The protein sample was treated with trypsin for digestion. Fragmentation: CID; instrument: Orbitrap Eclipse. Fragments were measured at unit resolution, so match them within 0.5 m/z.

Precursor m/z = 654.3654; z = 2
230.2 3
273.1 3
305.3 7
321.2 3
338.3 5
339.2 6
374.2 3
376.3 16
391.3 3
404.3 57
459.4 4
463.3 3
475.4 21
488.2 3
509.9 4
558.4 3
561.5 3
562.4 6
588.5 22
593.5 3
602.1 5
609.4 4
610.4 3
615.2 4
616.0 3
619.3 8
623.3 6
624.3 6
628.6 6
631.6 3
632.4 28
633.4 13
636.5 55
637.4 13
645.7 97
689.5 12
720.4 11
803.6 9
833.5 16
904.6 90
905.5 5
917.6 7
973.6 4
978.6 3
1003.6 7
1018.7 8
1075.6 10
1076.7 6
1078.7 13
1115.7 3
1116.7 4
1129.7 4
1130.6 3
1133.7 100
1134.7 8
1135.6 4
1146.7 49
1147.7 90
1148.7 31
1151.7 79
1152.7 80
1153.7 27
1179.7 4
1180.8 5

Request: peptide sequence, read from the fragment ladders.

The 2+ precursor at m/z 654.3654 corresponds to a neutral mass of 1306.716 Da.

y series, read from the C-terminus, beginning at water plus a proton (19.018):
y(n) 391.3: +372.3 = maybe W + W
y(n) 619.3: +228.0 = perhaps D + L/I, or E + V, or M + P, or N + N (order unknown)
y(n) 720.4: +101.1 = T
y(n) 833.5: +113.1 = L/I
y(n) 904.6: +71.1 = A
Step from the last y ion to MH+: 403.1 = V with the terminal +304.21

Stepping through the b ions from the N-terminus, beginning from a proton (1.007):
b1 404.3: +403.3 = V with the terminal +304.21
b2 475.4: +71.1 = A
b3 588.5: +113.1 = L/I
b4 689.5: +101.0 = T
b5 803.6: +114.1 = N
b6 917.6: +114.0 = N
b7 1018.7: +101.1 = T
b8 1133.7: +115.0 = D
Subtracting water and the last b ion from MH+: 156.0 = R

The spectrum is assigned to [TMTpro]-VALTNNTDR, calculated mass 1306.717 Da. Telling L from I takes more than these masses.

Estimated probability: 99%
Ion assignments: y_3 (391.3); y_5 (619.3); y_6 (720.4); y_7 (833.5); y_8 (904.6); b_1 (404.3); b_2 (475.4); b_3 (588.5); b_4 (689.5); b_5 (803.6); b_6 (917.6); b_7 (1018.7); b_8 (1133.7); y_3-NH3 (374.2); b_8-H2O (1115.7); b_8-NH3 (1116.7); a_1 (376.3); parent-H2O²⁺ (645.7); y_8 iso1 (905.5); b_8 iso1 (1134.7)